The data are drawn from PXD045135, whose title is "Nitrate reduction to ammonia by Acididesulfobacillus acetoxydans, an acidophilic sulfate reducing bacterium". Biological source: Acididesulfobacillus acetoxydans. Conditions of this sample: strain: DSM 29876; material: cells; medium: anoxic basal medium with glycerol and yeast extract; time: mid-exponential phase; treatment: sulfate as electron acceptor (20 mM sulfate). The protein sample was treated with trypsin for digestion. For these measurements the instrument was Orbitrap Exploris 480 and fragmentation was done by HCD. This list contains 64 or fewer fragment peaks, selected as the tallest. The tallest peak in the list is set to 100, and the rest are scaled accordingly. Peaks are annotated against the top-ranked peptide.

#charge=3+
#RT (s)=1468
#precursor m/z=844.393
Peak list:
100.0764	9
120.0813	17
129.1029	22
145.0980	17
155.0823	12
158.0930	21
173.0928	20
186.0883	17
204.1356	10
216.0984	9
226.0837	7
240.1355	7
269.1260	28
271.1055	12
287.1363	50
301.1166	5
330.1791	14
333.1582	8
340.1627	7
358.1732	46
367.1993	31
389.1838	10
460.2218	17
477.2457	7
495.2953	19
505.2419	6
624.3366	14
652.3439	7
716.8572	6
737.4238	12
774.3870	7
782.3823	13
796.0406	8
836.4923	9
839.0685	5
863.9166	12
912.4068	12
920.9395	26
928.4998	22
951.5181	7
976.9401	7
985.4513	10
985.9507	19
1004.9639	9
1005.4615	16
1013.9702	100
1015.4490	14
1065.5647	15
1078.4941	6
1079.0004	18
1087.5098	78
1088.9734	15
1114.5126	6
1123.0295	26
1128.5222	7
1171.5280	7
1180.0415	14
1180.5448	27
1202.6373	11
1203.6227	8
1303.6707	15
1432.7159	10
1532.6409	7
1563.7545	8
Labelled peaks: 1013.9702 y17++, 1087.5098 y18++, 287.1363 b3, 358.1732 b4, 367.1993 y3, 269.1260 b3-H2O, 1180.5448 y20++ M+1, 920.9395 y15++, 1123.0295 y19++, 129.1029 y1-H2O, 158.0930 internal NA-CO, 173.0928 b2, 985.9507 y16++ M+1, 495.2953 y4, 1079.0004 y18-NH3++, 145.0980 a2, 120.0813 immonium F, 186.0883 internal NA, 1005.4615 y17-NH3++, 1065.5647 y9, 1303.6707 y11, 1180.0415 y20++, 330.1791 a4, 624.3366 y5, 782.3823 y13++, 155.0823 b2-H2O, 737.4238 y6, 863.9166 y14++, 985.4513 y16++, 204.1356 y2, 1432.7159 y12, 216.0984 internal TN, 836.4923 y7, 1004.9639 y17-H2O++, 1563.7545 y13, 333.1582 internal NAF, 477.2457 a5, 976.9401 y16-NH3++, 1171.5280 y20-NH3++, 340.1627 b4-H2O, 652.3439 y11++, 951.5181 y8, 505.2419 b5, 1078.4941 y18-H2O++, 1114.5126 y19-NH3++, 716.8572 y12++, 301.1166 internal GEN
Ranking:
#1 ATNAFGENYMETHNDVLEKYGK - secure, 99%
Modifications: none | Matched intensity: 83% | Cleavages seen: 18 of 21 | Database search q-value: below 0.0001 | Source protein: Adenylyl-sulfate reductase (DEACI_0465, A0A8S0XAH9) | Residues: 267-288 | Species: Acididesulfobacillus acetoxydans | Precursor neutral mass: 2530.157 Da